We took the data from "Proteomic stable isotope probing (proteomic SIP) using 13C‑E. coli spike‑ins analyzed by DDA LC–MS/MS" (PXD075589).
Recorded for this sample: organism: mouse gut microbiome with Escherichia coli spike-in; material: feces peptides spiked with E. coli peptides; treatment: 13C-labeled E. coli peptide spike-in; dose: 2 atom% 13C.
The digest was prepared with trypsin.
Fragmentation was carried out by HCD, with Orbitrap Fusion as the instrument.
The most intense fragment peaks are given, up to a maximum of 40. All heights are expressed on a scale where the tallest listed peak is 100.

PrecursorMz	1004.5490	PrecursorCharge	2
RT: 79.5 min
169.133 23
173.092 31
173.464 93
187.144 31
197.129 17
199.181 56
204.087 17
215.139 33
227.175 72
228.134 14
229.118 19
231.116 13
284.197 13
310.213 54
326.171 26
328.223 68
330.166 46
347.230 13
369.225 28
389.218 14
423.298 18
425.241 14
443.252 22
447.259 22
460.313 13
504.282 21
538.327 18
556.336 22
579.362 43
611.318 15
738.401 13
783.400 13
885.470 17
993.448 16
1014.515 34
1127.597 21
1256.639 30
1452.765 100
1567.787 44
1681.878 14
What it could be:
1. ILTLDPVEIEFYDLTVK | 99%
Modified residues: none; Calculated mass: 2007.0816 Da; Precursor error: +0.9 ppm; Explained intensity: 69%; Cleavages seen: 11 of 16; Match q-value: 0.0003; Precursor neutral mass: 2007.083 Da; Stretches of unproven order: P6-V7, Y12-D13, T15-K17
What each peak is: internal PV-CO (169.133) | internal LT-CO (187.144) | internal PV (197.129) | a2 (199.181) | internal LT (215.139) | b2 (227.175) | internal LD (229.118) | b3-H2O (310.213) | internal LDP (326.171) | b3 (328.223) | internal TLD (330.166) | y3 (347.230) | b4-H2O (423.298) | internal LDPV (425.241) | internal LTLD (443.252) | y4 (460.313) | b5-H2O (538.327) | b5 (556.336) | y6 (738.401) | y7 (885.470) | y8 (1014.515) | y9 (1127.597) | y10 (1256.639) | y12 (1452.765) | y13 (1567.787)